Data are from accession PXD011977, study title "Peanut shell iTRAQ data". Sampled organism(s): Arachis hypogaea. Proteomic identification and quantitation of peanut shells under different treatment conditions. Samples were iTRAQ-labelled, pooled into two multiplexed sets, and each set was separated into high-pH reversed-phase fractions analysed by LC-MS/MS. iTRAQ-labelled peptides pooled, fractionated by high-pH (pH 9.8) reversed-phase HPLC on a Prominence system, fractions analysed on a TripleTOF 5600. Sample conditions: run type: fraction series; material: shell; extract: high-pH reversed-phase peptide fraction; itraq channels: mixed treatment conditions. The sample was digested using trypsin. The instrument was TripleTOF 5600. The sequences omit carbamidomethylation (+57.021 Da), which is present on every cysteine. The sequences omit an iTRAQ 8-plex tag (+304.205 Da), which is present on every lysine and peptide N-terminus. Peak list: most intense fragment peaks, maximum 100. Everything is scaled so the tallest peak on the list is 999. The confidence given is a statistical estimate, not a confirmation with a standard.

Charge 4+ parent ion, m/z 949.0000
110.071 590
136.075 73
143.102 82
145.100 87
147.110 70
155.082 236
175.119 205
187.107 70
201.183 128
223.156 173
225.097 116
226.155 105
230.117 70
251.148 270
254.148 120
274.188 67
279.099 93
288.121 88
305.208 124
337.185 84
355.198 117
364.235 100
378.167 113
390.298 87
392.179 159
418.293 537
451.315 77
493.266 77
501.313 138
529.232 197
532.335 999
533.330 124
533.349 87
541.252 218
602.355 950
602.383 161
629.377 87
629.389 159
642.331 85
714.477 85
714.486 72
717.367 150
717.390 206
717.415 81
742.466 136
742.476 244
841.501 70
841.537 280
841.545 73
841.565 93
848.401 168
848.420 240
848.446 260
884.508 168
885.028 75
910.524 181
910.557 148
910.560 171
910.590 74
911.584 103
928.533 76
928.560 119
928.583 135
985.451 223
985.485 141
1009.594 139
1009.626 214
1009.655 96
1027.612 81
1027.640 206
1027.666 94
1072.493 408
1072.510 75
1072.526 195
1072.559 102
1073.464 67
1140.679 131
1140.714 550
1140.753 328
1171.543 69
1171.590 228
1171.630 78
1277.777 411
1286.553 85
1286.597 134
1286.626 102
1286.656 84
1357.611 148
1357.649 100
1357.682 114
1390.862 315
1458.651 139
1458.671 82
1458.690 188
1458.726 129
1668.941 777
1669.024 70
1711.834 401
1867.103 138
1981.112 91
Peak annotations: 532.335 -> b2+, 602.355 -> y6+, 1668.941 -> b12+, 110.071 -> imm. H, 1140.714 -> b8+, 418.293 -> b1+, 1277.777 -> b9+, 1711.834 -> y17+, 1390.862 -> b10+, 251.148 -> int LH, 742.476 -> b4+, 848.420 -> y8+, 155.082 -> int PG, 1171.590 -> y11+, 1009.626 -> b7-H2O+, 1027.640 -> b7+, 717.390 -> y7+, 175.119 -> y1+, 1072.526 -> y10+, 1458.690 -> y14+, 223.156 -> int LH-CO, 910.560 -> b6-H2O+, 884.508 -> b13++, 392.179 -> int LYD, 629.389 -> b3+, 985.485 -> y9+, 1867.103 -> b14+, 501.313 -> y5+, 928.583 -> b6+, 254.148 -> int PGV, 355.198 -> int TPGV, 225.097 -> int SH, 378.167 -> int YDV, 1286.626 -> y12+, 1357.649 -> y13+, 364.235 -> int LHL, 279.099 -> int YD, 1981.112 -> b15+, 390.298 -> a1+, 714.477 -> a4+, 136.075 -> imm. Y, 841.545 -> b5+, 187.107 -> int VS, 274.188 -> y2+
Best hit: INPLVSVLHLYDVVNTPGVTADVSHMDTGAVVR - near certain
Calculated mass: 3792.0187 Da
Mass error: -12.6 ppm
Explained intensity: 61%
Cleavages seen: 27 of 32
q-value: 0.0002
Precursor neutral mass: 3791.971 Da